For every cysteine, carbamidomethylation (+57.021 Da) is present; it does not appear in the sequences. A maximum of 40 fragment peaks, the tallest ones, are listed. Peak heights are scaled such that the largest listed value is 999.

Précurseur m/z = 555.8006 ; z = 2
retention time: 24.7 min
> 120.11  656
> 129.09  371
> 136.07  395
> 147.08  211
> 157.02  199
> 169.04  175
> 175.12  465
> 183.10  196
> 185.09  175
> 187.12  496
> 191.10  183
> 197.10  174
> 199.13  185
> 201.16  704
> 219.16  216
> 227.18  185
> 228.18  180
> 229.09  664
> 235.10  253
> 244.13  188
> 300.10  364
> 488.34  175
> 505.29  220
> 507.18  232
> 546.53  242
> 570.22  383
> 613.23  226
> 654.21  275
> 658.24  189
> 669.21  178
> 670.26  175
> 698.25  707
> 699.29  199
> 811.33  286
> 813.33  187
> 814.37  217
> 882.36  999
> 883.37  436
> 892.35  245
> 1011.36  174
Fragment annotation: 175.12 -> y1 +R; 570.22 -> y4 +FTF; 698.25 -> y5 +Q; 811.33 -> y6 +I; 882.36 -> y7 +A; 1011.36 -> y8 +E; 229.09 -> b2 +VE; 300.10 -> b3 +A; 157.02 -> y1-H2O; 201.16 -> a2; 546.53 -> prec-H2O^2; 120.11 -> imm F; 699.29 -> y5 M+1; 883.37 -> y7 M+1
Interpretation: VEAIQFTFR, 99%
PTMs: none; Calculated monoisotopic mass: 1109.5869 Da; Precursor mass error: -0.3 ppm; Intensity explained: 52%; Cleavages seen: 6 of 8; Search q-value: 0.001

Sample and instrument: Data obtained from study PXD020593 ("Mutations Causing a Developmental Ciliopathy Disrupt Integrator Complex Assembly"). Species listed for the study: Drosophila melanogaster and Homo sapiens. Sample details: strain: S2. The digesting enzyme was trypsin. MS/MS acquired on Orbitrap Fusion. MS2 resolution: low (0.5 m/z tolerance).